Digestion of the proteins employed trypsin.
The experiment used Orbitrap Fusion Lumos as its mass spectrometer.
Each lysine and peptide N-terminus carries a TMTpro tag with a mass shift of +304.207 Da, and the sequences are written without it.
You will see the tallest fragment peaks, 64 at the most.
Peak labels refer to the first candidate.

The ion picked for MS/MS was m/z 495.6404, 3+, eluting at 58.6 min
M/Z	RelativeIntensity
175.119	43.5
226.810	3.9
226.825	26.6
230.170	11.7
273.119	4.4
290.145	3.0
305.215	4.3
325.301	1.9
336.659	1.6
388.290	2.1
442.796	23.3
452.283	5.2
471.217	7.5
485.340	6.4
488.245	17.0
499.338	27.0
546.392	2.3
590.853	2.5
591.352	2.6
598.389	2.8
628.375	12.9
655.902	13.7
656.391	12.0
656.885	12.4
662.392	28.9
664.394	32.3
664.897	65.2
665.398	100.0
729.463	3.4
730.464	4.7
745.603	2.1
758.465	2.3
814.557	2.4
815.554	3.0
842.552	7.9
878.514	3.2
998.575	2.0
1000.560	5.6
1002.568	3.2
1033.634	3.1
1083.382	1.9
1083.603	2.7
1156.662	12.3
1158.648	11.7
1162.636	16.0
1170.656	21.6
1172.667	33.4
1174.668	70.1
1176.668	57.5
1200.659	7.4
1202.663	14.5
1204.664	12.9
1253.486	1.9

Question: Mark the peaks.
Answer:
ion	m/z
y1	175.12
y2	290.15
y4	488.25
y6	1033.63
b1	452.28
b2²⁺	442.80
b3²⁺	499.34
b5²⁺	598.39
b6²⁺	655.90
y2-NH3	273.12
y4-NH3	471.22
cleaved tag	305.22

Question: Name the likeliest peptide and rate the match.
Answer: FKLPTDR - 98%

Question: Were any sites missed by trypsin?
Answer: After K2; 1 in total.

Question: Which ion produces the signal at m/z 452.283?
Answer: m/z 452.283 is identified as b1, representing the first residue (F), charge 1+.

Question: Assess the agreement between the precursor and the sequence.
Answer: theoretical_mz=495.6409; error=-1.0 ppm.